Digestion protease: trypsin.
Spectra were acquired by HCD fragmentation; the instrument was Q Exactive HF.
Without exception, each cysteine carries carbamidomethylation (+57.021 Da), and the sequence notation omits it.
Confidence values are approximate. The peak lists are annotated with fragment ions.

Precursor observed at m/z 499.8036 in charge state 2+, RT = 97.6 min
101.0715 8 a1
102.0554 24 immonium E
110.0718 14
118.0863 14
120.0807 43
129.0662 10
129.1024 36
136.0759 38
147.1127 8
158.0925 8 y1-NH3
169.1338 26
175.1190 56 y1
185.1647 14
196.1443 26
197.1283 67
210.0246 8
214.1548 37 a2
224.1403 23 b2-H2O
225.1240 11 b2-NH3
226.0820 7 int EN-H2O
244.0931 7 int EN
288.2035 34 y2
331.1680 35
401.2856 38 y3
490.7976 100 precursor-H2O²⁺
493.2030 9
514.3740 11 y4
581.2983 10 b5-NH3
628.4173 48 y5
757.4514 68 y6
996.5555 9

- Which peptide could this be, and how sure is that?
  QLENLLLR, probability 0.99

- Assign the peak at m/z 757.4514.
  m/z 757.4514 = y6; the last 6 residues (ENLLLR), charge 1+.

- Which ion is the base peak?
  The annotation at m/z 490.7976 is precursor-H2O²⁺, which stands for the whole peptide after loss of water.

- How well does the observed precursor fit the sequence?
  Theory gives m/z 499.8033; the error is then +0.6 ppm.

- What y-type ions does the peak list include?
  y1, y2, y3, y4, y5 and y6.